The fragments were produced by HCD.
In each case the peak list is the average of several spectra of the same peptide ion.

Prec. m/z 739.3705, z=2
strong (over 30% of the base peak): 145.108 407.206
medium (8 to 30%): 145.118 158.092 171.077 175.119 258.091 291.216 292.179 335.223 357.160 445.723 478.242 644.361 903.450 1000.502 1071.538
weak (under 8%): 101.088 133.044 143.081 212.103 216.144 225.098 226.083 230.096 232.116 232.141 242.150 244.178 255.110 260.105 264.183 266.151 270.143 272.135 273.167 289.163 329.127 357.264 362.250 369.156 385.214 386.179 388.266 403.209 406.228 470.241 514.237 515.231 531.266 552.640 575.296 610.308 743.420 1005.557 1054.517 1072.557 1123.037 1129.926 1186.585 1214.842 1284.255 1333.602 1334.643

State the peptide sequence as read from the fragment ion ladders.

Since the precursor at m/z 739.3705 has charge 2+, its neutral mass is 1476.726 Da.

Stepping through the y ions from the C-terminus, beginning from water plus a proton (19.018):
y1 175.119: +156.101 = R
y2 289.163: +114.044 = N
y3 403.209: +114.046 = N
y4 531.266: +128.057 = Q
y6 743.420: +212.154 = a mass that would fit L/I + V
y? 903.450: +160.030 = a mass that would fit C + G
y? 1000.502: +97.052 = P
y? 1071.538: +71.036 = A
MH+ - last y ion: 406.20 = a mass that would fit D + F, or M + M, after taking off the terminal +144.10

b ladder from the N-terminus, baseline proton = 1.007:
b1 292.179: +291.172 = F with the terminal +144.10
b2 407.206: +115.027 = D
b3 478.242: +71.036 = A
b4 575.296: +97.054 = P

What the steps support is [iTRAQ4plex]-FDAP[160.030 Da][212.154 Da]QNNR; they leave the rest open.

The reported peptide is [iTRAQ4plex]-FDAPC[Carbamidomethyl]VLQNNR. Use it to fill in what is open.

160.030 = C[Carbamidomethyl] (calculated 160.031)
212.154 = VL (calculated 212.152)
The peptide's calculated mass is 1476.727 Da.

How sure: 99%
Labelled peaks: 133.044: imm. C(cam) | 145.108: cleaved tag | 158.092: y1-17 | 175.119: y1 | 230.096: internal PC[Carbamidomethyl]-28 | 232.116: internal C[Carbamidomethyl]V-28 | 242.150: internal LQ | 258.091: internal PC[Carbamidomethyl] | 260.105: internal C[Carbamidomethyl]V | 264.183: a1 | 272.135: y2-17 | 289.163: y2 | 292.179: b1 | 329.127: internal APC[Carbamidomethyl] | 357.160: internal PC[Carbamidomethyl]V | 386.179: y3-17 | 403.209: y3 | 407.206: b2 | 470.241: internal PC[Carbamidomethyl]VL | 478.242: b3 | 514.237: y4-17 | 531.266: y4 | 575.296: b4 | 743.420: y6 | 903.450: y7 | 1000.502: y8 | 1054.517: y9-17 | 1071.538: y9 | 1072.557: y9 M+1